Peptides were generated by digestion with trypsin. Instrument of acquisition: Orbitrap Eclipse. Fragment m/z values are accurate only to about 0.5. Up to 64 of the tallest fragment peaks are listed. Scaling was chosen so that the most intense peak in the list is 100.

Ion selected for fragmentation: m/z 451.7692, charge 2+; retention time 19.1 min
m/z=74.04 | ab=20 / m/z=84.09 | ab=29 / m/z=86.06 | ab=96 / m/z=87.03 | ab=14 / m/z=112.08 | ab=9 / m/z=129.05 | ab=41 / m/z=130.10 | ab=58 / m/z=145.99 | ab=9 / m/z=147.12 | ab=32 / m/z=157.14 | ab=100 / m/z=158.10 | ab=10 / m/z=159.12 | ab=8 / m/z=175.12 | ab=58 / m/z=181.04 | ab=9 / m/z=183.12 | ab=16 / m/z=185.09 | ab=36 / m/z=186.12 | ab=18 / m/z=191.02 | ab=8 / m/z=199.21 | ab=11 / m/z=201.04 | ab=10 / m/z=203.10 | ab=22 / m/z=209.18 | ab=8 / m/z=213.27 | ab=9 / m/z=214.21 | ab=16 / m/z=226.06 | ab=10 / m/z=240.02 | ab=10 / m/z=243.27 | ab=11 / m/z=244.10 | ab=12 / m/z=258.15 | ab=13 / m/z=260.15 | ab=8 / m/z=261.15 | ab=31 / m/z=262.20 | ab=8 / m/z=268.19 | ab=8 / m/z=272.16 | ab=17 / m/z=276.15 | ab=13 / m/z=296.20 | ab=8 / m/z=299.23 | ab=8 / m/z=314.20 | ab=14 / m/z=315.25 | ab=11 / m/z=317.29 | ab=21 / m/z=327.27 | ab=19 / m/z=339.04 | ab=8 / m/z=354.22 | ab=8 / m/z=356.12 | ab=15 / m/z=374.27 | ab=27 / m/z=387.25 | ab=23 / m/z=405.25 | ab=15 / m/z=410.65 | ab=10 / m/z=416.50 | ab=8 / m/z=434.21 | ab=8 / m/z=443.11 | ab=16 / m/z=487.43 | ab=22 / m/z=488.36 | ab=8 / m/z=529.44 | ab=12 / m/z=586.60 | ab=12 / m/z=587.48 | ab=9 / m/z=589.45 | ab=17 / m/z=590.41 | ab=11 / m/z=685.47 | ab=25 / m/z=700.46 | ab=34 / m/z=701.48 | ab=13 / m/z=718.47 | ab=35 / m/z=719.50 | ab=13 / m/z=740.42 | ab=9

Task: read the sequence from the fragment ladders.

Precursor m/z 451.7692, charge 2+, neutral mass 901.524 Da.

y series (read from the C-terminus; start 19.018, water plus a proton):
y1 147.12: +128.10 = K/Q
y2 261.15: +114.03 = N
y3 374.27: +113.12 = L/I
y4 487.43: +113.16 = L/I
y6 700.46: +213.03 = a gap that fits G + R, or N + V (order open)
Step from the last y ion to MH+: 202.07 = a gap that fits A + M, or D + S, or T + T (order open)

Reading the b ions from the N-terminus, with a proton (1.007) as the start:
b2 203.10: +202.09 = a gap that fits A + M, or D + S, or T + T (order open)
b3 317.29: +114.19 = N

b 317.29 plus y 487.43 differs from the neutral mass plus two protons by 98.82 = V

Together the steps give <202.09>NVLLN(K/Q), with each open stretch written as its mass. I and L are not distinguished.

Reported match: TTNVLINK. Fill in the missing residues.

TT accounts for the 202.09 gap (calc. 202.095).
Its calculated mass is 901.523 Da, and the precursor gives 901.524.

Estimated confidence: 99%
Peak identities:
| m/z | ion |
|---|---|
| 86.06 | L/I immonium |
| 130.10 | y1-NH3 |
| 175.12 | a2 |
| 129.05 | y1-H2O |
| 185.09 | b2-H2O |
| 700.46 | y6 |
| 147.12 | y1 |
| 261.15 | y2 |
| 374.27 | y3 |
| 487.43 | y4 |
| 203.10 | b2 |
| 317.29 | b3 |
| 74.04 | a1 |
| 701.48 | y6 M+1 |
| 244.10 | y2-NH3 or y4^2 |
| 299.23 | b3-H2O |
| 488.36 | y4 M+1 |